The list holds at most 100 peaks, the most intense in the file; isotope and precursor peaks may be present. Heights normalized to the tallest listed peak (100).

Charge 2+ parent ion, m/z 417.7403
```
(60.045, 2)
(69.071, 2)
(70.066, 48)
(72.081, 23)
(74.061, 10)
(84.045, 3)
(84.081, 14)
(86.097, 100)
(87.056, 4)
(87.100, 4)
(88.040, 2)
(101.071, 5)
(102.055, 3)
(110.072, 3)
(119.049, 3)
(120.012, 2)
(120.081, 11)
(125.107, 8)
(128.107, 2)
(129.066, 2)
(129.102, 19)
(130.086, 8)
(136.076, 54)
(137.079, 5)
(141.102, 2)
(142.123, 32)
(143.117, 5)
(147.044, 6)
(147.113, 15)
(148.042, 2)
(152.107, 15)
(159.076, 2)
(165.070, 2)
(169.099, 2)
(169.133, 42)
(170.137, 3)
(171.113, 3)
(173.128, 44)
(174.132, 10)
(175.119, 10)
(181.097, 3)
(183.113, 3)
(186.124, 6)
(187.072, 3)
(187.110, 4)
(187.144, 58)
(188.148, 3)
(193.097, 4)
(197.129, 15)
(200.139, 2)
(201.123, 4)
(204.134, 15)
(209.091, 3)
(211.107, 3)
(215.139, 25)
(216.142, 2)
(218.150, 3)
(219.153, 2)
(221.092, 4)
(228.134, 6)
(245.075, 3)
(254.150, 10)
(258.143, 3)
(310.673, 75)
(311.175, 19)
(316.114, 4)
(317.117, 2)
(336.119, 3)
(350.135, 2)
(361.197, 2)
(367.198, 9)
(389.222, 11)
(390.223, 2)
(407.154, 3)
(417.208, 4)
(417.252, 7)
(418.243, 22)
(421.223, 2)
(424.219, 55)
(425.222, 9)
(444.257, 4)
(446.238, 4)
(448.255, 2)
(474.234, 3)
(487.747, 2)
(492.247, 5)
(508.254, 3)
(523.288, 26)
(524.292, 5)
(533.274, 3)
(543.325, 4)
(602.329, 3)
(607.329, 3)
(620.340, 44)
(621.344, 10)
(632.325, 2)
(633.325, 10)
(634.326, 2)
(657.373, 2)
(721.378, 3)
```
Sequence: LTPVGYGK
Posterior probability: 99%
Precursor mass error: +1.6 ppm
Explained intensity: 65%
Backbone bonds with an ion: 7 of 7
Protein match: Immunogenic 75 kDa protein PG4 (PBR_1619, D8DVL3)
Residues: 593-600
Protein's organism: Segatella baroniae
Identified fragments:
imm. P	70.066
imm. V	72.081
imm. T	74.061
imm. K-NH3	84.081
imm. L/I	86.097
imm. L/I isotope	87.100
y1-H2O	129.102
y1-NH3	130.086
imm. Y	136.076
imm. Y isotope	137.079
y1	147.113
y2-H2O	186.124
y2-NH3	187.110
a2	187.144
a2 isotope	188.148
int(GY-CO)	193.097
b2-H2O	197.129
y2	204.134
b2	215.139
b2 isotope	216.142
int(GY)	221.092
int(PVG)	254.150
y6++	310.673
y6++ isotope	311.175
y7++	361.197
y3	367.198
y4	424.219
y4 isotope	425.222
int(PVGYG)	474.234
y5	523.288
y5 isotope	524.292
y6	620.340
y6 isotope	621.344

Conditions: This sample is of Segatella baroniae B14 origin. The peptides result from digestion with trypsin. The instrument in this experiment was Q Exactive HF; ions were fragmented by HCD.